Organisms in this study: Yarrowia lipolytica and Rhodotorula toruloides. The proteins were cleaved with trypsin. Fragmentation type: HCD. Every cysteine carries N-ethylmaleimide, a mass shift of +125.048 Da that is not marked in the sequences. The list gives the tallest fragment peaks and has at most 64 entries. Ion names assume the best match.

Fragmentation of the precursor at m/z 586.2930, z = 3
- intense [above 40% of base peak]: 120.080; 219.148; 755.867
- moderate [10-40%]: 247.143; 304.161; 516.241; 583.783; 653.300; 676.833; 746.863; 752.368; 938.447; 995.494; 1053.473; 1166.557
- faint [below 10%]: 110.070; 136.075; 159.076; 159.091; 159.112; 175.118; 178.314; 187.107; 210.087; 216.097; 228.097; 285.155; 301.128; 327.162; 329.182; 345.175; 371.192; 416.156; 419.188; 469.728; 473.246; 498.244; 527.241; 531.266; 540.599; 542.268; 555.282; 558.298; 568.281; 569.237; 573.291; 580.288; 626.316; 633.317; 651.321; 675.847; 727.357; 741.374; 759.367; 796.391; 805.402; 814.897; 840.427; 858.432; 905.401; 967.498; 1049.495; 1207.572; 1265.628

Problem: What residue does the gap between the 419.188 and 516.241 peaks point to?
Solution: The step is 97.053; proline (P) has residue mass 97.053 and matches it.

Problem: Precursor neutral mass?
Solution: 1755.857 Da, i.e. (m/z − 1.00728) × 3.

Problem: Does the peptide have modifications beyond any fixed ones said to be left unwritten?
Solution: None to report.

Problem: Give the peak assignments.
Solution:
175.12 → y1 +R
419.19 → y3 +DE
516.24 → y4 +P
653.30 → y5 +H
752.37 → y6 +V
938.45 → y7 +W
469.73 → y7(2+)
1053.47 → y8 +D
527.24 → y8(2+)
1166.56 → y9 +L
583.78 → y9(2+)
1265.63 → y10 +V
633.32 → y10(2+)
676.83 → y11(2+) +S
755.87 → y13(2+) +GT
805.40 → y14(2+) +V
247.14 → b2 +FV
727.36 → b13(2+)
746.86 → y13-18(2+)
796.39 → y14-18(2+)
219.15 → a2
580.29 → prec-18(3+)
159.08 → GT internal
159.11 → SV-28 internal
187.11 → SV internal
345.18 → VGTS internal
110.07 → imm. H
120.08 → imm. F
159.09 → imm. W

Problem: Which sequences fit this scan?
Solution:
* FVGTSVLDWVHPDER (prob. 99%)

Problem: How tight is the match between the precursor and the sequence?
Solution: The calculated m/z comes out at 586.2933, for an error of -0.5 ppm.